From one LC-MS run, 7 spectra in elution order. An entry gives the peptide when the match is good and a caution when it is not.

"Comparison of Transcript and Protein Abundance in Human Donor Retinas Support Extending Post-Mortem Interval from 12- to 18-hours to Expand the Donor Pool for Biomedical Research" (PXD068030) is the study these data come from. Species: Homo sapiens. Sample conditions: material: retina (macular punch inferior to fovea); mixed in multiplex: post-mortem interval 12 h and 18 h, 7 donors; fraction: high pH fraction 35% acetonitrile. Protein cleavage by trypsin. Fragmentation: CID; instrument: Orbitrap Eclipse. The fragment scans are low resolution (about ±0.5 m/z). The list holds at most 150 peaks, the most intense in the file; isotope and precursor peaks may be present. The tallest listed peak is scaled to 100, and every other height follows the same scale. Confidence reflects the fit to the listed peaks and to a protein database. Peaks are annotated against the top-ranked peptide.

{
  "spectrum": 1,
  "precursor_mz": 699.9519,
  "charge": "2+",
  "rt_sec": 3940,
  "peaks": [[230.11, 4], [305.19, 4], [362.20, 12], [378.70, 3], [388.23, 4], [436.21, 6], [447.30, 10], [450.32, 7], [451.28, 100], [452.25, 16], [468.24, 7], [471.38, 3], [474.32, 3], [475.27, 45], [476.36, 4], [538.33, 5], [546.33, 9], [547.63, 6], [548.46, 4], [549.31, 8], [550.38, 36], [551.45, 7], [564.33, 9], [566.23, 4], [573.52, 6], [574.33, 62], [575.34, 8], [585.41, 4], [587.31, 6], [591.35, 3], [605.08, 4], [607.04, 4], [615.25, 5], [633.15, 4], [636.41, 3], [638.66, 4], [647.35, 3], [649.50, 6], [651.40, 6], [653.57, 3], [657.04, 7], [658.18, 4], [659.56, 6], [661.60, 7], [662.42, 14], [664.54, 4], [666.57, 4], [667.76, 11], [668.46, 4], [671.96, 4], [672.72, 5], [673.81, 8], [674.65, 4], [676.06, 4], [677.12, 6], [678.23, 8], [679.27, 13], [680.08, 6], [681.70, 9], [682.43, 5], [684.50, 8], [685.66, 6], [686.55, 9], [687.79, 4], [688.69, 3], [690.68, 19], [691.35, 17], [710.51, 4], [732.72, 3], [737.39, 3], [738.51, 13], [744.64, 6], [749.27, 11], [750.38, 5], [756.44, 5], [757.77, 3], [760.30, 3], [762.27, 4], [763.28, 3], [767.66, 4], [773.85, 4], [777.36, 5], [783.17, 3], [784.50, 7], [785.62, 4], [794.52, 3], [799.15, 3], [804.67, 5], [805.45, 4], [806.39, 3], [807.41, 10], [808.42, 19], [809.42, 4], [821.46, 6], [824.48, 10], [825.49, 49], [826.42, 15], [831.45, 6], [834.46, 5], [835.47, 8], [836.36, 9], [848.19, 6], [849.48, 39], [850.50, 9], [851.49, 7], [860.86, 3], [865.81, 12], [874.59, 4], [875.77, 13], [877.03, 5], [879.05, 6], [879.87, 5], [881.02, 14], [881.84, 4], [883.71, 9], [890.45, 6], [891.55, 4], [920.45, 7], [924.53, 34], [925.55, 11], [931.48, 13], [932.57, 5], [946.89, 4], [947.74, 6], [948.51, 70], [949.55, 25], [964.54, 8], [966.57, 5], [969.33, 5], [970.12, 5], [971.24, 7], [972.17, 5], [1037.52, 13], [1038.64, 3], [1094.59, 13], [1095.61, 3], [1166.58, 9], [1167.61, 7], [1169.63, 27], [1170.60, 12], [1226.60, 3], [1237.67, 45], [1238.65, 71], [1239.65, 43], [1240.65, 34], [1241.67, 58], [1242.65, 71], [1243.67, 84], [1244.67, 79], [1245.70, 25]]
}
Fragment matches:
b1 362.20
a2 447.30
y1 451.28
y1 13C 452.25
b2 475.27
b2 13C 476.36
a3 546.33
y2 550.38
y2 13C 551.45
b3 574.33
b3 13C 575.34
y4-NH3 808.42
y4-NH3 13C 809.42
y4 825.49
y4 13C 826.42
b5-H2O 831.45
b5 849.48
b5 13C 850.50
y5 924.53
y5 13C 925.55
b6-NH3 931.48
b6-NH3 13C 932.57
b6 948.51
b6 13C 949.55
y6 1037.52
y6 13C 1038.64
Top hit: (tmtpro)-GLVQFVK(tmtpro) (highly likely)

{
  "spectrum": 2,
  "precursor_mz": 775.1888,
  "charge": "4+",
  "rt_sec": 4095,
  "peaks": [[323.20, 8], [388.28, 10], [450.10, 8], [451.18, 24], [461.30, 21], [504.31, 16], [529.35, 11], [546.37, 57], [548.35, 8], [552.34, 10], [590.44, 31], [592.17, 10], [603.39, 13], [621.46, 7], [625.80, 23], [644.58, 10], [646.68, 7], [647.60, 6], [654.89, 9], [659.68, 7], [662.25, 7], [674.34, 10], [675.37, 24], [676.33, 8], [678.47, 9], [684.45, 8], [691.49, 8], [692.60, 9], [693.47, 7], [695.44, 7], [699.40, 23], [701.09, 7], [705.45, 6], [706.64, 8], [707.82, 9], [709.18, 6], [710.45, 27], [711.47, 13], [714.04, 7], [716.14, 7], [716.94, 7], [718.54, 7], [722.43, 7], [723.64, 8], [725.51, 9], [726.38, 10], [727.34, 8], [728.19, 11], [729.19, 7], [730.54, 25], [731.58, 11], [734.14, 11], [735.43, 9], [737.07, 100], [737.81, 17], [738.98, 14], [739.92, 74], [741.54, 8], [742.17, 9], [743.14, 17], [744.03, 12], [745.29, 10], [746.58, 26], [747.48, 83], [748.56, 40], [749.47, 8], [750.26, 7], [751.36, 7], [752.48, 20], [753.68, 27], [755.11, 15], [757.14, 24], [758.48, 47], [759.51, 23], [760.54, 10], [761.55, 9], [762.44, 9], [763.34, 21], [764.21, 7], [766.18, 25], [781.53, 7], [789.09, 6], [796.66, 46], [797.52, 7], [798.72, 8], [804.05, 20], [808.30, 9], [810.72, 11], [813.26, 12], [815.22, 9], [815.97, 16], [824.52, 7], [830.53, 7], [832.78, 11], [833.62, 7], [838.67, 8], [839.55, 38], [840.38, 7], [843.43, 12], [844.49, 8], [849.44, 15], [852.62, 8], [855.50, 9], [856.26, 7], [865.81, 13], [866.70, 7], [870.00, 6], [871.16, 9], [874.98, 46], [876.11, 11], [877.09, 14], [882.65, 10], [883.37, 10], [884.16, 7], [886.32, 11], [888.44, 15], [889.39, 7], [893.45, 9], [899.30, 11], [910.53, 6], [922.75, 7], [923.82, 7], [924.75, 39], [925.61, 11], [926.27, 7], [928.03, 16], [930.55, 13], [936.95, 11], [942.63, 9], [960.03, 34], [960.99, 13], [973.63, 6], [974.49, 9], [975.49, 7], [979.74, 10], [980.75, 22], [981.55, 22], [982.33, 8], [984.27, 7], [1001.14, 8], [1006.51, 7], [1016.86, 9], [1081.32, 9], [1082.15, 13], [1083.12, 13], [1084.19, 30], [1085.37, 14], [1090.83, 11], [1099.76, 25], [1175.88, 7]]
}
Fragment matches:
y1 451.18
y5²⁺ or b10²⁺ 590.44
b12²⁺ 739.92
y4 747.48
y4 13C 748.56
b14²⁺ 804.05
y11²⁺ 810.72
b15²⁺ 839.55
b16²⁺ 874.98
b17²⁺ 924.75
b18²⁺ or y13²⁺ 960.03
Top hit: (tmtpro)-MGVSGPSGSDLWAGAAVAK(tmtpro)PQAK(tmtpro) (almost certain)

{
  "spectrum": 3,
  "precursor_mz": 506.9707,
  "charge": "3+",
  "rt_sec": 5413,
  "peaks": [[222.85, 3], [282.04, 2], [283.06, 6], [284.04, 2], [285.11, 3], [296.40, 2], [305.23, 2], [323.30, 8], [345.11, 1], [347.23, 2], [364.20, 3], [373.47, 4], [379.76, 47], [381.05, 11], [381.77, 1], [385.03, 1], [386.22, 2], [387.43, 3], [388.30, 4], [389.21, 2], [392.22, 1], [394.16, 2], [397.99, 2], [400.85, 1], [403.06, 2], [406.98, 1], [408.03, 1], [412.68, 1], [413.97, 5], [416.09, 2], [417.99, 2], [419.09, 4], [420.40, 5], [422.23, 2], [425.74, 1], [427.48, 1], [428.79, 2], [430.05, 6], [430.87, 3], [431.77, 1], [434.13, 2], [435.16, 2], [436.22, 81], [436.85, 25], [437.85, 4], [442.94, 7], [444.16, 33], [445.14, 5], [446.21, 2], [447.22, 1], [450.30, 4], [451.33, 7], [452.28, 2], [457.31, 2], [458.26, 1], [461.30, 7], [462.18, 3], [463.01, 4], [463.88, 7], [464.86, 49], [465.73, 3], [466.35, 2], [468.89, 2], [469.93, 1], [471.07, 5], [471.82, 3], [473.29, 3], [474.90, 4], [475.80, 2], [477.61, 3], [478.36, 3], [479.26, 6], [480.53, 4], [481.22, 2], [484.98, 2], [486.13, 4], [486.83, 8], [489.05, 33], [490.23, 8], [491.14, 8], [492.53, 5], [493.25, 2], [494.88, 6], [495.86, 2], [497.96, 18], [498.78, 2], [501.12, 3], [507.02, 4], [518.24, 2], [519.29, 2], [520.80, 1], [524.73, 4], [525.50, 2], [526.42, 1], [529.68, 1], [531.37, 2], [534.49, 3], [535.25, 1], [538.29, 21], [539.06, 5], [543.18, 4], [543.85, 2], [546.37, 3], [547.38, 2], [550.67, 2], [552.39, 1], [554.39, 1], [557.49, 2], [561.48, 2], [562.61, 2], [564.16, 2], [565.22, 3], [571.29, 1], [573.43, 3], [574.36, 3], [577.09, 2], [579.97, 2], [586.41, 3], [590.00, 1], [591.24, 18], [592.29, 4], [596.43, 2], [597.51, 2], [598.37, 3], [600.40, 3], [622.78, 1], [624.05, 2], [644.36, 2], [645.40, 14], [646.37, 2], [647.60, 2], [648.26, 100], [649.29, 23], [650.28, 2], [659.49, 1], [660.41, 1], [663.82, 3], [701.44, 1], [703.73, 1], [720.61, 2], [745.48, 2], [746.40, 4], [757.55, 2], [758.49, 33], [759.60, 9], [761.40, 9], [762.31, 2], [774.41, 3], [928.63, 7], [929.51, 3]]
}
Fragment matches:
b3²⁺ 323.30
b4²⁺ 379.76
y7²⁺ 381.05
b5²⁺ 436.22
y4 444.16
y4 13C 445.14
b6²⁺ 464.86
b7²⁺ 538.29
y5 591.24
y5 13C 592.29
b3 645.40
b3 13C 646.37
y6 648.26
y6 13C 649.29
b4 758.49
b4 13C 759.60
y7 761.40
y7 13C 762.31
b6 928.63
b6 13C 929.51
Top hit: (tmtpro)-IINLLGFPGDR (almost certain)

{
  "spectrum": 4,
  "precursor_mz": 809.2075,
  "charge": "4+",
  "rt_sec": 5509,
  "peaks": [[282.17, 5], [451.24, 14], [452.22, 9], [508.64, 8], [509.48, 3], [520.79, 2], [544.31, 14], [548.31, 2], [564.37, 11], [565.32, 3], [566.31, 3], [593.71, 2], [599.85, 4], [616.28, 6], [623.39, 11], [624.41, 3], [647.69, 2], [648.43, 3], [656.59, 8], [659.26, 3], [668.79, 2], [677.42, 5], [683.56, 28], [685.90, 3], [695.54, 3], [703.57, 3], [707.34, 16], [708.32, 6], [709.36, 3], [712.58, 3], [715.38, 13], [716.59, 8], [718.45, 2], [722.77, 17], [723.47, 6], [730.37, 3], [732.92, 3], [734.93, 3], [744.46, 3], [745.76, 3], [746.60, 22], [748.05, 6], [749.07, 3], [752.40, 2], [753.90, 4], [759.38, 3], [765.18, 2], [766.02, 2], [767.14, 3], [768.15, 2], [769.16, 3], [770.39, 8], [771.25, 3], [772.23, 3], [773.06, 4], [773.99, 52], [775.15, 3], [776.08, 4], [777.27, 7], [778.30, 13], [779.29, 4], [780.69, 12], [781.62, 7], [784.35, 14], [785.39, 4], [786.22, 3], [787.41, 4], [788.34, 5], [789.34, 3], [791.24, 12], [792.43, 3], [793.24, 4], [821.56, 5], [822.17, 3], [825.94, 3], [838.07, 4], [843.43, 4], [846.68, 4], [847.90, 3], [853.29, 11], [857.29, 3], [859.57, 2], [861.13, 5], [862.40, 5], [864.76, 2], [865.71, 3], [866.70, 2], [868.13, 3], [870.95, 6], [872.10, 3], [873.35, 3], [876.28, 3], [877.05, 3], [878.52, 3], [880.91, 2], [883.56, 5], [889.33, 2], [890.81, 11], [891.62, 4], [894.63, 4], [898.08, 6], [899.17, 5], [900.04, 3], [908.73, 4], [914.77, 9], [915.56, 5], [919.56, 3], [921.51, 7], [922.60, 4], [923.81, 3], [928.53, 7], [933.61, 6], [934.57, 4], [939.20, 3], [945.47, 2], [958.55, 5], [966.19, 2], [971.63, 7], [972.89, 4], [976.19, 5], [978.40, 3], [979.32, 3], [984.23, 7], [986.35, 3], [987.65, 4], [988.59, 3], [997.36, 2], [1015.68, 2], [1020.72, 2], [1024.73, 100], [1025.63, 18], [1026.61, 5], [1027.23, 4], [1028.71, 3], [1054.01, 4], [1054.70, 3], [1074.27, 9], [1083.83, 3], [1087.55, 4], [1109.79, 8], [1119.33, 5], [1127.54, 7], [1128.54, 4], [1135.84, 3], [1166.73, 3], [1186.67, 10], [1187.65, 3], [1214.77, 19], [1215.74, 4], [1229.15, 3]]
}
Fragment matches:
b7²⁺ 544.31
y9²⁺ 564.37
y14³⁺ 683.56
b3 707.34
b3 13C 708.32
b11²⁺ or y10²⁺ 780.69
y14²⁺ 1024.73
y15²⁺ 1074.27
b7 1087.55
y16²⁺ 1109.79
y9 1127.54
y9 13C 1128.54
b8 1186.67
b8 13C 1187.65
y18²⁺ 1214.77
Top hit: (tmtpro)-ELC(cam)VPLAVPYLDK(tmtpro)PPTPLHFYR (almost certain)

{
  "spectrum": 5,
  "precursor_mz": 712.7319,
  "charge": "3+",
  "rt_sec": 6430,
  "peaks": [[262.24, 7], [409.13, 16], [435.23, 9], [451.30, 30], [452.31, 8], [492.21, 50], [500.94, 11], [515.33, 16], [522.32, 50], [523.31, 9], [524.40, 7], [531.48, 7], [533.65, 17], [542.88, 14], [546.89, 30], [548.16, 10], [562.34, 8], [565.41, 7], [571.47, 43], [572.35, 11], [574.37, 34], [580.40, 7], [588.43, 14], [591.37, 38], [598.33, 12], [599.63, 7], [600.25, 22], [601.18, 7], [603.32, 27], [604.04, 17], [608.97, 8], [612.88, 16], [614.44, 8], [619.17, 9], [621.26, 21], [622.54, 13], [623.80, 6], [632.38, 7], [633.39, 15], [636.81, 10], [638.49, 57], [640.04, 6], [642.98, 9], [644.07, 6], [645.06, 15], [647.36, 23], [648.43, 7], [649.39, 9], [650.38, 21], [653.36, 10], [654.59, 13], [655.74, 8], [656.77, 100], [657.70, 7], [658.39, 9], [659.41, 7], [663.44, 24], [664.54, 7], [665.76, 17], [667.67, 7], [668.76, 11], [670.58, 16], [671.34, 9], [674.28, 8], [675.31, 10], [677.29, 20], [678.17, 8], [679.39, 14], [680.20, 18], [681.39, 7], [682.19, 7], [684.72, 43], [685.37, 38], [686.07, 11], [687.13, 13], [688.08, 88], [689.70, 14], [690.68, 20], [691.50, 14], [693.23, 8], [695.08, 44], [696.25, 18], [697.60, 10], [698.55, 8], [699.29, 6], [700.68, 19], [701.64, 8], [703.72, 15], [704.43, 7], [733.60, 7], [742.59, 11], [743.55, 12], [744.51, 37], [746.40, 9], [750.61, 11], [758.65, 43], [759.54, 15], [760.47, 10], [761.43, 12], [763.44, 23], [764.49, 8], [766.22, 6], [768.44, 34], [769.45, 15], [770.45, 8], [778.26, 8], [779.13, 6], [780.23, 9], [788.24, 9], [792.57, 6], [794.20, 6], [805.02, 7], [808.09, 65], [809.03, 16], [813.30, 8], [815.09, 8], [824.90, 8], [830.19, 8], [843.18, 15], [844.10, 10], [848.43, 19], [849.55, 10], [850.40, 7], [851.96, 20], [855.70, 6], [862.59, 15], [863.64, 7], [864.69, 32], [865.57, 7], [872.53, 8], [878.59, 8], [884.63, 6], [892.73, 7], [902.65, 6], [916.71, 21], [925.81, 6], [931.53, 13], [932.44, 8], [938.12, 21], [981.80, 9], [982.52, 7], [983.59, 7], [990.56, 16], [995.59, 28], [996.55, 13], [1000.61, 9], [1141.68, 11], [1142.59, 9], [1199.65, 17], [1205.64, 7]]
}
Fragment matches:
y2 262.24
y3 409.13
y4 522.32
y4 13C 523.31
b2 531.48
b7²⁺ 546.89
y9²⁺ 571.47
b8²⁺ or y5-H2O 603.32
b3-H2O 614.44
y5 621.26
b3 632.38
y10²⁺ 645.06
b9²⁺ 684.72
b4 733.60
b10²⁺ 758.65
y6 768.44
y6 13C 769.45
b11²⁺ 808.09
b5 848.43
b5 13C 849.55
b12²⁺ 864.69
y7 931.53
y7 13C 932.44
b13²⁺ 938.12
b14²⁺ 981.80
b6 995.59
b6 13C 996.55
y9 1141.68
y9 13C 1142.59
b8 1205.64
Top hit: (tmtpro)-IITTDFPLYFVIM(ox)SR (highly likely)

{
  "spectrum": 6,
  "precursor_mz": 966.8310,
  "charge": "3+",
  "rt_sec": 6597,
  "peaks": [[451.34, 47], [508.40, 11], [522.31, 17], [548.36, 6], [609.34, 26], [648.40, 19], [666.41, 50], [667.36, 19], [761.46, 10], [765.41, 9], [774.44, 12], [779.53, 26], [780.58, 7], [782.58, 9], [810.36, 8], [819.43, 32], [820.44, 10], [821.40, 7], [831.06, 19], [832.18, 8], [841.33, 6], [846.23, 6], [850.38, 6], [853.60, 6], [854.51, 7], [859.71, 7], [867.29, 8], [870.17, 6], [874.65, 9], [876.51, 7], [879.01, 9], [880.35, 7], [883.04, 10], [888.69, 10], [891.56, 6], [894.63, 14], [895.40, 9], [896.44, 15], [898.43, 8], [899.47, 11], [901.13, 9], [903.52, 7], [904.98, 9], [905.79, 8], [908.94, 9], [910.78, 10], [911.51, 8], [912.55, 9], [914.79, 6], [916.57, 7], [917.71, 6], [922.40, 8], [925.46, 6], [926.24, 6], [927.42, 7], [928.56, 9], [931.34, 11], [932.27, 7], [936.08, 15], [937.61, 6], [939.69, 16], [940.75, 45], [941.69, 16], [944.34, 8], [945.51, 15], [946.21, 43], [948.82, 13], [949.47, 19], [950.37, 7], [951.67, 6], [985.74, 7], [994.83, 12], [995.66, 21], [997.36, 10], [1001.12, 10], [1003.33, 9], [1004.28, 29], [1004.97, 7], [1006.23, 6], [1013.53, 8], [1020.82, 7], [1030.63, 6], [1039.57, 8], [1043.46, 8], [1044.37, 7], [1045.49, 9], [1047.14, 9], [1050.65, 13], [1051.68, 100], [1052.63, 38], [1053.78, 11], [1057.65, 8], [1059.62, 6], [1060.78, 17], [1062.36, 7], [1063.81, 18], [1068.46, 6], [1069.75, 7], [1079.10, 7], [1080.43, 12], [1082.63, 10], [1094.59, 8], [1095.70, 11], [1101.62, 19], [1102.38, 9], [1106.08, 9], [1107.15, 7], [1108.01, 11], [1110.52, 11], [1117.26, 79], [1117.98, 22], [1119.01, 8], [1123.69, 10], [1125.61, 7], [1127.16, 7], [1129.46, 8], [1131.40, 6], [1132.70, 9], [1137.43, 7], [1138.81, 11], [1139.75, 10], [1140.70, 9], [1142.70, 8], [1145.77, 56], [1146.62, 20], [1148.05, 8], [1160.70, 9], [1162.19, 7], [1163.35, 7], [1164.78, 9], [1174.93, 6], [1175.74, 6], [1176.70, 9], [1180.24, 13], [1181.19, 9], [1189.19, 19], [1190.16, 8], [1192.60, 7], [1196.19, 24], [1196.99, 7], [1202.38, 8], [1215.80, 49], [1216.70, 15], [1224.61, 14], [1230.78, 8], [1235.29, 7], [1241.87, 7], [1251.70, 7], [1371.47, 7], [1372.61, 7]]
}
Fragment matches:
y1 451.34
y2 522.31
y3 609.34
y4-H2O 648.40
y4 666.41
y4 13C 667.36
y5-H2O 761.46
b10²⁺ 774.44
y5 779.53
y5 13C 780.58
b4 819.43
b4 13C 820.44
b11²⁺ 831.06
b15-H2O²⁺ 1051.68
b15²⁺ 1060.78
b16²⁺ 1117.26
b17²⁺ 1145.77
b18²⁺ 1189.19
b19-H2O²⁺ 1215.80
b19²⁺ 1224.61
Top hit: (tmtpro)-DNWVSFM(ox)DTMLQMSILGSAK(tmtpro) (about even) / (tmtpro)-DNWVSFMDTM(ox)LQMSILGSAK(tmtpro) (about even)
The fragments leave the site open.

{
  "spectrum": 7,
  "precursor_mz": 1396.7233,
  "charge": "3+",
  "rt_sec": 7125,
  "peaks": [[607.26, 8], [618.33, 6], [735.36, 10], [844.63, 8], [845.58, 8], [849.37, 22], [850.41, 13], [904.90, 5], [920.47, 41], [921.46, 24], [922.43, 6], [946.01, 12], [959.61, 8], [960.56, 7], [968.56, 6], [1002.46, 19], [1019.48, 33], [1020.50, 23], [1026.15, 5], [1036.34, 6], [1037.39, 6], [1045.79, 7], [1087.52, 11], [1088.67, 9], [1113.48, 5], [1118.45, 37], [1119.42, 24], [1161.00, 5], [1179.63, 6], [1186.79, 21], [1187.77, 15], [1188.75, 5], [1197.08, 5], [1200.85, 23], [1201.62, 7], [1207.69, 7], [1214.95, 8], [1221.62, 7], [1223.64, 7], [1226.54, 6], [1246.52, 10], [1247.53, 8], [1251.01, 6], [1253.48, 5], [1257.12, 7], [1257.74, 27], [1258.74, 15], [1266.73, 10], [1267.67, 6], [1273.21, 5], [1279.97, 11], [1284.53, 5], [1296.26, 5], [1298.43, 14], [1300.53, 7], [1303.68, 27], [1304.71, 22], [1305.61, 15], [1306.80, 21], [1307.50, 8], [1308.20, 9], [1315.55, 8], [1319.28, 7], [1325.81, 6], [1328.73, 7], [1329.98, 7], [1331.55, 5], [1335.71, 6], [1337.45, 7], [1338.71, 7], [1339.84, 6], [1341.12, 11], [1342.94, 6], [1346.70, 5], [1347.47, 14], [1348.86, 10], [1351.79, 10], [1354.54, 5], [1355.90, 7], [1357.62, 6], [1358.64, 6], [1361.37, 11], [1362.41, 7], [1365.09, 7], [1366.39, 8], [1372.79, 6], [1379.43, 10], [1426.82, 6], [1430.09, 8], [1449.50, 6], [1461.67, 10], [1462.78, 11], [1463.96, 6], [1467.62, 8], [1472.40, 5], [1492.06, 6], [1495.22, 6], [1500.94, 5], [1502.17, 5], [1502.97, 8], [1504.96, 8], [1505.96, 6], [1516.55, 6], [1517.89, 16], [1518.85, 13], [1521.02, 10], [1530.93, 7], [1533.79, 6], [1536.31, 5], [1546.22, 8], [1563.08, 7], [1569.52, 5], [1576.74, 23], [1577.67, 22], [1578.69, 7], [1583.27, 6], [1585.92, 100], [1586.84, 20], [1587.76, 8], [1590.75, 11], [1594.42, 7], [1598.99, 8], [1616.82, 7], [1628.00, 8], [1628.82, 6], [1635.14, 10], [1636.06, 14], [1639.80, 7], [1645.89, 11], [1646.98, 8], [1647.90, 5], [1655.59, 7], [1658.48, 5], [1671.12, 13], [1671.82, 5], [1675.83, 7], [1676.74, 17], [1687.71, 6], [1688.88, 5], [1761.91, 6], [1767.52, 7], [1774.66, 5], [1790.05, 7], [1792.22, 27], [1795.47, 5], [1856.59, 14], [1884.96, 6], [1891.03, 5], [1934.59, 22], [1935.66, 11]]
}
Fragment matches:
y5 607.26
b3 618.33
y6 735.36
b5 844.63
y7 849.37
y7 13C 850.41
y8 920.47
y8 13C 921.46
b6 959.61
y18²⁺ 968.56
y9-NH3 1002.46
y9 1019.48
y9 13C 1020.50
b7 1087.52
b7 13C 1088.67
y10 1118.45
y10 13C 1119.42
b8 1186.79
b8 13C 1187.77
b18²⁺ 1200.85
y11 1246.52
y11 13C 1247.53
b9 1257.74
b9 13C 1258.74
y12 1303.68
y12 13C 1304.71
b20²⁺ 1306.80
y13-NH3 1357.62
y13-NH3 13C 1358.64
y14 1461.67
b24-H2O²⁺ 1462.78
b11 1517.89
b11 13C 1518.85
y15 1576.74
y15 13C 1577.67
b27²⁺ 1635.14
b12 1645.89
b12 13C 1646.98
y16 1675.83
Top hit: (tmtpro)-LSILLDQVAEMQDELSYFLVDSAGQVVANQEGVFR (almost certain)